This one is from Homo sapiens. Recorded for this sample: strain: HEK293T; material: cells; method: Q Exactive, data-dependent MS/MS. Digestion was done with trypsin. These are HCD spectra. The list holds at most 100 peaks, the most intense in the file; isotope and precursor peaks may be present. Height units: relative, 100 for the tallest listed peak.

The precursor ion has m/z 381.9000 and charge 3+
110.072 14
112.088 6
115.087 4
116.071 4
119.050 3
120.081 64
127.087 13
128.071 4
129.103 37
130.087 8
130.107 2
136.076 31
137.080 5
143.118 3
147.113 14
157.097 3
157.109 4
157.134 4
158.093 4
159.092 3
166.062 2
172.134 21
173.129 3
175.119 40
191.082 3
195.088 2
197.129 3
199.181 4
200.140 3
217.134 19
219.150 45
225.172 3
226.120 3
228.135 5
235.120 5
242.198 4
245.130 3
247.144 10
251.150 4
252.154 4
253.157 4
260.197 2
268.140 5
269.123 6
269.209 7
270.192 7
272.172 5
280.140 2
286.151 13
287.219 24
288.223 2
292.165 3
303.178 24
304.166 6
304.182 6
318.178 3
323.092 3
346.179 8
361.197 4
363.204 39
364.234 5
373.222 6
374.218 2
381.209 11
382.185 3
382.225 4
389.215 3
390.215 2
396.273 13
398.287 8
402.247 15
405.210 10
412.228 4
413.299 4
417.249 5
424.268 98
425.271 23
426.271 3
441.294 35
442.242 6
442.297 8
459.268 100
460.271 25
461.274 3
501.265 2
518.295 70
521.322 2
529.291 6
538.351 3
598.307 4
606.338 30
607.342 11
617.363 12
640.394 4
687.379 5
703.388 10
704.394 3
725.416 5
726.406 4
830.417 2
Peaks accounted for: 112.088 imm. R-NH3, 120.081 imm. F, 129.103 int GV-CO, 130.107 int GV-CO M+1, 157.097 int GV, 157.109 y1-H2O+, 158.093 y1-NH3+, 175.119 y1+, 200.140 int VQ-CO, 217.134 int PF-CO, 228.135 int VQ, 245.130 int PF, 286.151 y2-NH3+, 303.178 y2+, 304.166 int FGV, 304.182 y2+ M+1, 373.222 int KPF, 402.247 y3+, 413.299 a3+, 424.268 b3-NH3+, 425.271 b3-NH3+ M+1, 426.271 b3-NH3+ M+2, 441.294 b3+, 442.242 y4-NH3+, 442.297 b3+ M+1, 459.268 y4+, 460.271 y4+ M+1, 461.274 y4+ M+2, 521.322 b4-NH3+, 538.351 b4+, 606.338 y5+, 607.342 y5+ M+1, 703.388 y6+, 704.394 y6+ M+1, 725.416 b6-NH3+
Candidate peptides:
- [Carbamyl]-RLKPFGVQR - 90%
PTMs: carbamylation on the N-terminus | Molecular formula: C51H86N18O12 | Calculated mass: 1142.6673 Da | Precursor mass error: +9.5 ppm | Explained intensity: 54% | Protein: Glyoxylate reductase/hydroxypyruvate reductase (GRHPR, Q9UBQ7) | Taxon: Homo sapiens | Observed mass: 1142.678 Da